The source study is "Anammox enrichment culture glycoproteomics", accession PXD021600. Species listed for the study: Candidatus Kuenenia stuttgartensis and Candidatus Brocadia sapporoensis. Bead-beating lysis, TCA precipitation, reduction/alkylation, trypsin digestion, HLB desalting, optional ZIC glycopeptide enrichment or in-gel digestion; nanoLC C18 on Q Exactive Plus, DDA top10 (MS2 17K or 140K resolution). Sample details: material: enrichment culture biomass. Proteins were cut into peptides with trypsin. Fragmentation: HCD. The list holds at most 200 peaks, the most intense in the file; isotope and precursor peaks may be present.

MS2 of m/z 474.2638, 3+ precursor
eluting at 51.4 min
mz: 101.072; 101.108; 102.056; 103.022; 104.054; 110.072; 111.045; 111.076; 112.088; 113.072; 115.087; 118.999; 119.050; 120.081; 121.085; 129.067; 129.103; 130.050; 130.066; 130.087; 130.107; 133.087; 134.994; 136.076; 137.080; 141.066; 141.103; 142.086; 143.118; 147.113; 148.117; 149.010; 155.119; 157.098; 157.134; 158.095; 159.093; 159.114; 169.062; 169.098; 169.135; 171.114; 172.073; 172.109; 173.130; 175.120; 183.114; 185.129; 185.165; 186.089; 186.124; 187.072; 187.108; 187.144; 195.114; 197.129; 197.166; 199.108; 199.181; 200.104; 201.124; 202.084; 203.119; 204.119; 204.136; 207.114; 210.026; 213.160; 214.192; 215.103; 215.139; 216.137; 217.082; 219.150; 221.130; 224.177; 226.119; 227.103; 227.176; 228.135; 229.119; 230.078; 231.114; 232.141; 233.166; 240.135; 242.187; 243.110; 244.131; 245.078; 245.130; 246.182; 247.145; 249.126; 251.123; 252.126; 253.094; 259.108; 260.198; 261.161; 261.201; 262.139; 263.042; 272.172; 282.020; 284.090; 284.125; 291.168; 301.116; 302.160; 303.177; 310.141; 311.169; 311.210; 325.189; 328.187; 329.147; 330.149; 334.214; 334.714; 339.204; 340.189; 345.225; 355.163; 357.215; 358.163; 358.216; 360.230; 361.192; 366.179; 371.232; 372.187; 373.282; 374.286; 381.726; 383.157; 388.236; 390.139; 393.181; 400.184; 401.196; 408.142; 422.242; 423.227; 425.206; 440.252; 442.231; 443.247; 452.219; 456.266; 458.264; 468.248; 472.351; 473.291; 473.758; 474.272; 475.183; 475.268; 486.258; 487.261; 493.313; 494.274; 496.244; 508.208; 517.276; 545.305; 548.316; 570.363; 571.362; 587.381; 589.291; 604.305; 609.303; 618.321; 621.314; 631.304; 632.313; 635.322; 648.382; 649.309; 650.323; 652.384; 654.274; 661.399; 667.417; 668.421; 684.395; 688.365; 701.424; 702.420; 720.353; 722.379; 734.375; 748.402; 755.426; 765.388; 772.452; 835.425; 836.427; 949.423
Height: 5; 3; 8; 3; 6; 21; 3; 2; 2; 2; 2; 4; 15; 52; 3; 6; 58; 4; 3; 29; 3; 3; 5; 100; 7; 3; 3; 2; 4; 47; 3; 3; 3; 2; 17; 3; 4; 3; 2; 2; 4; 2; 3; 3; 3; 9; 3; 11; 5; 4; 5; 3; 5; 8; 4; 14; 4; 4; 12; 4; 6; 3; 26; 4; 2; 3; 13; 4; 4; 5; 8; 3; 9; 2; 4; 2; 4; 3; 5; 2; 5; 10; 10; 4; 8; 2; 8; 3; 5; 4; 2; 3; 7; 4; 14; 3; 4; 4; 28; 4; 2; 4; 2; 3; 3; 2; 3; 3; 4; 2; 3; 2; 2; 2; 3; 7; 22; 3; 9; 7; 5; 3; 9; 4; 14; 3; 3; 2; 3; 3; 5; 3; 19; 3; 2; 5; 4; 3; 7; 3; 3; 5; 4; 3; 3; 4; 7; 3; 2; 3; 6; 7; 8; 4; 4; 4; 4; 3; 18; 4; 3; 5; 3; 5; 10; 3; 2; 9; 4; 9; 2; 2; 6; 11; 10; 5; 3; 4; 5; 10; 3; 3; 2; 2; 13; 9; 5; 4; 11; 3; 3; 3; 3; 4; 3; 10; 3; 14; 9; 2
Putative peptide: KLDEYANDVIIK (confident)
Modified residues: none | Calculated mass: 1419.7609 Da | Bonds covered: 10 of 11 | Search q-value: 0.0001 | Organism: Kuenenia stuttgartiensis | Residues the ladder does not order: K1-L2
Marked peaks: 147.113 is y1 | 260.198 is y2 | 373.282 is y3 | 187.144 is y3²⁺ | 472.351 is y4 | 587.381 is y5 | 701.424 is y6 | 772.452 is y7 | 242.187 is b2 | 357.215 is b3 | 486.258 is b4 | 720.353 is b6 | 949.423 is b8 | 129.103 is y1-H2O | 130.087 is y1-NH3 | 684.395 is y6-NH3 | 755.426 is y7-NH3 | 224.177 is b2-H2O | 339.204 is b3-H2O | 340.189 is b3-NH3 | 468.248 is b4-H2O | 101.108 is a1 | 214.192 is a2 | 458.264 is a4 | 301.116 is AND internal | 328.187 is DVI internal | 329.147 is NDV internal | 358.163 is LDE internal | 400.184 is ANDV internal | 408.142 is DEY internal | 442.231 is NDVI internal | 102.056 is imm. E | 136.076 is imm. Y | 137.080 is imm. Y 13C | 148.117 is y1 13C | 261.201 is y2 13C | 330.149 is NDV internal 13C | 358.216 is b3 13C | 374.286 is y3 13C | 487.261 is b4 13C
Probably mixed in: LAFTGDLGR [z=2] - 175.120 is y1 | 185.129 is b2 | 232.141 is y2 | 345.225 is y3 | 517.276 is y5 | 618.321 is y6 | 765.388 is y7 | 836.427 is y8